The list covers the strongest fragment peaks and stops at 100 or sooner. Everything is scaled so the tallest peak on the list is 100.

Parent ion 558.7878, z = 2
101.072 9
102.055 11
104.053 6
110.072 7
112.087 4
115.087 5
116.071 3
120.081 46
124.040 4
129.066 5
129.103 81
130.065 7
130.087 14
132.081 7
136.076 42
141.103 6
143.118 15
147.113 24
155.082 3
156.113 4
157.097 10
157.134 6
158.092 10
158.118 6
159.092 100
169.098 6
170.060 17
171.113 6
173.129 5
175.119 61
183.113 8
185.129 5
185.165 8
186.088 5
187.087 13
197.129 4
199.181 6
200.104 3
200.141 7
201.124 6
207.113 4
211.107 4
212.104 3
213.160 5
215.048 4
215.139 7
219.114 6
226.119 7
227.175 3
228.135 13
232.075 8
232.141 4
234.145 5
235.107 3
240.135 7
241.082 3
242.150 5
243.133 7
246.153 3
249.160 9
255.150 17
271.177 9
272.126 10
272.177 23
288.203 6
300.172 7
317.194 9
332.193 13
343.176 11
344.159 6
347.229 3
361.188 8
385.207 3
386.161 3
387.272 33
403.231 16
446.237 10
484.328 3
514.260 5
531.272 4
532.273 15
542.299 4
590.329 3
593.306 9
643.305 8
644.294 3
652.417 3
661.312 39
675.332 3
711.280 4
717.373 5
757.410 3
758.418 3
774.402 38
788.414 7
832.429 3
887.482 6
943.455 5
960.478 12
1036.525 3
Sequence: GVWLEEAGQK, probability 99%
Formula: C50H77N13O16; Monoisotopic mass: 1115.5611 Da; Bonds covered: 7 of 9; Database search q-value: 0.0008; Specificity: one end was not made by the enzyme; Stretches of unproven order: G1-V2, G8-Q9
Matched peaks: W immonium 159.09, a2+ 129.10, y6+ 661.31, y7+ 774.40, y1+ 147.11, y4+ 403.23, y5+ 532.27, y1-NH3+ 130.09, y3+ 332.19, y8+ 960.48, b3+ 343.18, E immonium 102.06, b2+ 157.10, Q immonium 101.07, y6-H2O+ 643.31, y5-H2O+ 514.26, y8-NH3+ 943.46, y6-NH3+ 644.29

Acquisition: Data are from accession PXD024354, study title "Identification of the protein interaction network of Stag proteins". The sample analysed here came from Homo sapiens. Conditions of this sample: strain: HCT116 RAD21-mAID-mClover OsTIR1; material: chromatin-bound protein immunoprecipitate. Proteins were digested with trypsin. The spectra were recorded on Q Exactive. Processing: isotope clusters collapsed and converted to charge 1; other peaks left as measured.